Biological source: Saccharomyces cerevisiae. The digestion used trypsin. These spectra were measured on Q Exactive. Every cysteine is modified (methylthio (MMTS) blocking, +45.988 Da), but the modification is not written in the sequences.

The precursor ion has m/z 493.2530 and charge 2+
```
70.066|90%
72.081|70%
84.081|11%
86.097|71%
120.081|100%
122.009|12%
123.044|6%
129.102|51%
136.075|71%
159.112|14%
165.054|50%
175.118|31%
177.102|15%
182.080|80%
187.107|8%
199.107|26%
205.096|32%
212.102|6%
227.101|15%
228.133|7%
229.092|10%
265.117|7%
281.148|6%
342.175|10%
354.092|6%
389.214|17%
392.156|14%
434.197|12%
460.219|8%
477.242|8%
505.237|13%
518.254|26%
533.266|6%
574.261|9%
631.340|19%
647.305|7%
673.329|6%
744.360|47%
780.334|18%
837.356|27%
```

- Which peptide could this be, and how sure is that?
  INNYISVY
How sure: 98%
Runners-up: none

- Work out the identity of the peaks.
  72.081 -> imm V, 86.097 -> imm L/I, 136.075 -> imm Y, 182.080 -> y1+, 228.133 -> b2+, 281.148 -> y2+, 342.175 -> b3+, 392.156 -> NNY internal, 477.242 -> a4+, 505.237 -> b4+
Another precursor seems to contribute: FGCLEVDR (2+), giving 175.118 -> y1+, 205.096 -> b2+, 354.092 -> b3+, 389.214 -> y3+, 518.254 -> y4+, 631.340 -> y5+, 780.334 -> y6+, 837.356 -> y7+